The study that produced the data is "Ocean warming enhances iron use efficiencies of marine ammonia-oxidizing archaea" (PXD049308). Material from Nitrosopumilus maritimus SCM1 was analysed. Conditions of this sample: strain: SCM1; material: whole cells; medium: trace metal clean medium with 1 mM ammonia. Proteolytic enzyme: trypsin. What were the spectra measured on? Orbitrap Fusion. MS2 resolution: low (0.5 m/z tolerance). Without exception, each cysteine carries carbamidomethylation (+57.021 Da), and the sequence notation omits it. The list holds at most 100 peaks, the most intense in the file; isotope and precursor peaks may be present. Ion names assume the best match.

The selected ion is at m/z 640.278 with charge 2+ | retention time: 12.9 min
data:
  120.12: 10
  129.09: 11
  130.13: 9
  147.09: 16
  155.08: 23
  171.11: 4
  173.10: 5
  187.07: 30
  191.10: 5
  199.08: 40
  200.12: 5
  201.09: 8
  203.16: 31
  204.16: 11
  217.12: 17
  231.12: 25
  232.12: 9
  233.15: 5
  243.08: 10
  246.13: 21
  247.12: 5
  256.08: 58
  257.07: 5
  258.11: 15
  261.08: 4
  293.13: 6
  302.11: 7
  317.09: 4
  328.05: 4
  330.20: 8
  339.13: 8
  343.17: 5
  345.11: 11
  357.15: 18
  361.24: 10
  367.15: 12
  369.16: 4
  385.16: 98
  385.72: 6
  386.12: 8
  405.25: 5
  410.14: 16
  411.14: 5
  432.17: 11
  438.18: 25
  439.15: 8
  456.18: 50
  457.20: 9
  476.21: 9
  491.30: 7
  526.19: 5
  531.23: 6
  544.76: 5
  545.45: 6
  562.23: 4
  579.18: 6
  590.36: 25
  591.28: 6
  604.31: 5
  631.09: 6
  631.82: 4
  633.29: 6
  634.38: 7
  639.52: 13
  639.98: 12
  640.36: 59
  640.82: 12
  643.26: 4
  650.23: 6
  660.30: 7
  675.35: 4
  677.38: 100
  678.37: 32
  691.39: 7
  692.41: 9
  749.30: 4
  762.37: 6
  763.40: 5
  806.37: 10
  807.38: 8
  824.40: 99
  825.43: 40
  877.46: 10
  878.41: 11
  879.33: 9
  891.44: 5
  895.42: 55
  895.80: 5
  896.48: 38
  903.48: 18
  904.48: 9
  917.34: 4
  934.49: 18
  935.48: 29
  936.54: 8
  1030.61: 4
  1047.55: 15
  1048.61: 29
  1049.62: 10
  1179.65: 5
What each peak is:
- y(1)-18, 129.09
- y(1), 147.09
- b(2), 187.07
- y(2)-18, 243.08
- y(2), 261.08
- b(3), 302.11
- b(4)-18, 385.16
- y(7), 877.46
Candidate sequences: {"EGDTVEDICNK": "90%"}
Elemental formula: C50H82N14O23S
Cleavages seen: 5 of 10
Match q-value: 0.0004